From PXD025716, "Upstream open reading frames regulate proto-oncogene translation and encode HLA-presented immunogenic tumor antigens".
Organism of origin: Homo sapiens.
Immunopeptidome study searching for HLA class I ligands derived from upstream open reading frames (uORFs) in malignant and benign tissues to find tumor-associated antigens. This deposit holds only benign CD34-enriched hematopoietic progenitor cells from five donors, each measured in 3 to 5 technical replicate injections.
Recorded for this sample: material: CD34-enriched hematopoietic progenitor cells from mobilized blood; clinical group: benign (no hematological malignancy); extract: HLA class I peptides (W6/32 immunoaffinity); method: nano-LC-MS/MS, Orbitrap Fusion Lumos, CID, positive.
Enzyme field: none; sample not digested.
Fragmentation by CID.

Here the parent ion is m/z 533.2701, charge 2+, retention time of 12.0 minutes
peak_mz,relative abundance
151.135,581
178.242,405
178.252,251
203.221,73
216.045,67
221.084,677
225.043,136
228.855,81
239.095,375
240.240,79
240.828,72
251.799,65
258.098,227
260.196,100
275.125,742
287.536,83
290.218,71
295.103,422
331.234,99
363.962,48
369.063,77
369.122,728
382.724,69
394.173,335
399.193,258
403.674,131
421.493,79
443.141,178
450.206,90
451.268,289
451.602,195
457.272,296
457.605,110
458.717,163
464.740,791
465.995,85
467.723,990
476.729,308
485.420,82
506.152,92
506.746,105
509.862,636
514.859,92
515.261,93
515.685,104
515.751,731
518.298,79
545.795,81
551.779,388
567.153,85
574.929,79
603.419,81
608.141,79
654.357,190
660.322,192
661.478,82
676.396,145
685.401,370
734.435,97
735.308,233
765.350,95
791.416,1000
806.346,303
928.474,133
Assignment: HHHEGHAKL
Chance of being right: 99%
Molecular formula: C46H68N18O12; Error: -0.7 ppm; Matched intensity: 36%; Backbone bonds with an ion: 6 of 8; Species: Homo sapiens; Neutral mass: 1064.526 Da; Order taken from the database: E4-H6
Fragment ions: {"y2": 260.196, "b2": 275.125, "y3": 331.234, "b3-H2O": 394.173, "b7(2+)": 403.674, "y4-NH3": 451.268, "b8-H2O(2+)": 458.717, "y8(2+)": 464.740, "b8(2+)": 467.723, "y6": 654.357, "b6": 735.308, "y7": 791.416, "b7": 806.346, "y8": 928.474}